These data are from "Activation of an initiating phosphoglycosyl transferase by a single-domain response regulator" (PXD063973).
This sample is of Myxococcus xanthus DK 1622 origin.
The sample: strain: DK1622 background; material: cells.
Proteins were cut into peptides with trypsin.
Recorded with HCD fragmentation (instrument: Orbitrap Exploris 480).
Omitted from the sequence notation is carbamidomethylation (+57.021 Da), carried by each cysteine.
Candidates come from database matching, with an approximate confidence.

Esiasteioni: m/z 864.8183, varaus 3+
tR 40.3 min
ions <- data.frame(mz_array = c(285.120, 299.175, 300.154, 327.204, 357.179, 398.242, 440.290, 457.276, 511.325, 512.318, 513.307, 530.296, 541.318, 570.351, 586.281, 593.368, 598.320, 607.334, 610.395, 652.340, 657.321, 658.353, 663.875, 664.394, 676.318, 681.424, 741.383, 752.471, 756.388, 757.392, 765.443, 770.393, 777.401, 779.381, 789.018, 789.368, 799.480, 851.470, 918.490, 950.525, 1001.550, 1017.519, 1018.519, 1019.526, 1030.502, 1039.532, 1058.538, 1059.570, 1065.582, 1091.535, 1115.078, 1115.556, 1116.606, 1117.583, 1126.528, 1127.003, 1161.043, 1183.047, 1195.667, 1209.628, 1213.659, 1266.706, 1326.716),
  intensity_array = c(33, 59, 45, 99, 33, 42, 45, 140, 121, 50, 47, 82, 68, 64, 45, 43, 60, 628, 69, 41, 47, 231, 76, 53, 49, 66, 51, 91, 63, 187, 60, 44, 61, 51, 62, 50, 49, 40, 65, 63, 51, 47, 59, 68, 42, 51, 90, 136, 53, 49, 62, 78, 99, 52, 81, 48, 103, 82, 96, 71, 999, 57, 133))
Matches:
#1 LVNLAVAASELGGALPGPYTQLPNVK, 99%
Modified residues: none | Monoisotopic mass: 2591.4323 Da | Explained intensity: 58% | Bond coverage: 14 of 25 | Organism: Myxococcus xanthus | Precursor neutral mass: 2591.433 Da | Residues the ladder does not order: L1-N3, S9-G13, P18-Y19, T20-Q21, P23-K26
Peak annotations:
int ELG	300.154
b3	327.204
int ELGG	357.179
int VNLA	398.242
b4	440.290
y4	457.276
b5	511.325
y9^2	530.296
y5	570.351
b6-NH3	593.368
y11-H2O^2	598.320
y11^2	607.334
b6	610.395
y12^2	663.875
b7-NH3	664.394
b7	681.424
b8	752.471
y7	799.480
b10-H2O	950.525
y9	1059.570
y10	1116.606
b13	1195.667
y11	1213.659
b14	1266.706
y12	1326.716